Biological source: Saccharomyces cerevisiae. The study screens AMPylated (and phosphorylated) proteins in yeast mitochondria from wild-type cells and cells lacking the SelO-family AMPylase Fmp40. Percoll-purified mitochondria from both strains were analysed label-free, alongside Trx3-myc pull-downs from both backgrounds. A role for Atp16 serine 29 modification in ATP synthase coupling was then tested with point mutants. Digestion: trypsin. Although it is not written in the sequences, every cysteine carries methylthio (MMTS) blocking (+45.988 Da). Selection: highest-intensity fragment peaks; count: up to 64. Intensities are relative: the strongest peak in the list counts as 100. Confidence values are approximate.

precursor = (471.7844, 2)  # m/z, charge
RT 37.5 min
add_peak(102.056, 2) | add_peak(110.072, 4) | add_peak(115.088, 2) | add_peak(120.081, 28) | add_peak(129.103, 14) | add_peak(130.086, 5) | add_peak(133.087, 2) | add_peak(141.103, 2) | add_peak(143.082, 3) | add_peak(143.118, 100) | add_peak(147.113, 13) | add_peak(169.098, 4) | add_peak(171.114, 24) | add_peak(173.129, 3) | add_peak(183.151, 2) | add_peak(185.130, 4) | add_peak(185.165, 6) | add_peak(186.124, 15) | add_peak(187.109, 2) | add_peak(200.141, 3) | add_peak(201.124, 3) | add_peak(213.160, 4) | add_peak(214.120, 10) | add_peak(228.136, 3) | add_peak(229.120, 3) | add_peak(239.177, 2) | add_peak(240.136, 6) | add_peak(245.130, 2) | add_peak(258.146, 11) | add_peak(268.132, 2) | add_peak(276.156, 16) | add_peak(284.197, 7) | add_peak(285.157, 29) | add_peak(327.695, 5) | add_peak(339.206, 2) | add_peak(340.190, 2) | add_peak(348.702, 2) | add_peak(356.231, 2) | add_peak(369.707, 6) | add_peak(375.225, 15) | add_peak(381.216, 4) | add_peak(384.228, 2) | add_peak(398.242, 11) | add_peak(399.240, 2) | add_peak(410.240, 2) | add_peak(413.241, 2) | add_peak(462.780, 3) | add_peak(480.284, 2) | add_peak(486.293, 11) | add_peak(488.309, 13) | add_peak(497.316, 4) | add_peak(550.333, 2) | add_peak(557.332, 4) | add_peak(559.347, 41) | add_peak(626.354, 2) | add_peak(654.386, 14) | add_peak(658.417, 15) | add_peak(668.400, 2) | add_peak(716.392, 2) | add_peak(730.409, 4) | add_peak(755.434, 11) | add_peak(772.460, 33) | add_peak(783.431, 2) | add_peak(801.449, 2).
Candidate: GLNVALVEK (99%)
Modifications: none
Chemical formula: C42H75N11O13
Calculated mass: 941.5546 Da
Error: -0.4 ppm
Backbone bonds with an ion: 7 of 8
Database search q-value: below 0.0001
Source protein: Glycerol-3-phosphate dehydrogenase, mitochondrial (GUT2, P32191)
Position in protein: 90-98
Species: Saccharomyces cerevisiae
Stretches of unproven order: G1-L2
Ions assigned:
143.118,a(2)
559.347,y(5)
772.460,y(7)
285.157,b(3)
171.114,b(2)
276.156,y(2)
375.225,y(3)
186.124,int. NV-CO
658.417,y(6)
129.103,y(1)-H2O
488.309,y(4)
147.113,y(1)
398.242,int. LNVA
755.434,y(7)-NH3
258.146,y(2)-H2O
214.120,int. NV
284.197,int. VAL
185.165,int. LV-CO
130.086,y(1)-NH3
185.130,int. AL
213.160,int. LV
201.124,int. VE-CO
228.136,int. LN
229.120,int. VE
200.141,int. LN-CO
462.780,precursor-H2O++
356.231,a(4)
102.056,imm. E
268.132,b(3)-NH3
384.228,b(4)
413.241,int. ALVE
550.333,b(6)-H2O